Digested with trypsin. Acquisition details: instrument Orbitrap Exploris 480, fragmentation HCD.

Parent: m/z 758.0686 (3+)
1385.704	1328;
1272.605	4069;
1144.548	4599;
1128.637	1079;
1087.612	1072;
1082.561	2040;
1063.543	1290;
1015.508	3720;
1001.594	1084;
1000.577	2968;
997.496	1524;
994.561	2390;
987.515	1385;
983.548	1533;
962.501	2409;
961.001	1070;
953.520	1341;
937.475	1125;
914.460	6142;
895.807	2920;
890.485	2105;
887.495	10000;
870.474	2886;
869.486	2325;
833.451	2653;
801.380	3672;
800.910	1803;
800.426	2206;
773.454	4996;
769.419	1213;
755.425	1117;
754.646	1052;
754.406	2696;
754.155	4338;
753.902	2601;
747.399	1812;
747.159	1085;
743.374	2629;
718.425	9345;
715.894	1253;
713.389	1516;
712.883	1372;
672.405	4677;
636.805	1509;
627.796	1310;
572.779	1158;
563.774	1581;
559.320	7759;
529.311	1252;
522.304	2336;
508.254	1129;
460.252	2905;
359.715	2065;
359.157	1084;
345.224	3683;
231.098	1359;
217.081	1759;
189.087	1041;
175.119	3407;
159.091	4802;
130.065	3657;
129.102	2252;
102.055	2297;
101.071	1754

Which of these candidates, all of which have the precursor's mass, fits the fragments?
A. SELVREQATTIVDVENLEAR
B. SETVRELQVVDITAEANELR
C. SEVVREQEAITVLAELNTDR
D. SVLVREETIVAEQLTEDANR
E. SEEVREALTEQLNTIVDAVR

SEEVREALTEQLNTIVDAVR, labeled E.

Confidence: 0.99
Assignments:
mz,ion
887.50,y8+
559.32,y5+
914.46,b8+
773.45,y7+
672.41,y6+
1144.55,b10+
1272.61,b11+
1015.51,b9+
345.22,y3+
801.38,b7+
175.12,y1+
1000.58,y9+
460.25,y4+
870.47,y8-NH3+
869.49,y8-H2O+
102.06,imm E
217.08,b2+
101.07,imm Q
563.77,b10-H2O++
983.55,y9-NH3+
997.50,b9-H2O+
636.81,b11++
987.52,a9+
231.10,internal TE
1385.70,b12+
627.80,b11-H2O++
572.78,b10++
508.25,b9++
359.16,internal TEQ
1128.64,y10+
189.09,a2+
Likely interfering peptide: NIVRELNNEKVDILEWTEDPVTFVR [z=4] - y4+ 522.30, y6+ 718.43, y7+ 833.45, b8+ 953.52, y9+ 1063.54, b9+ 1082.56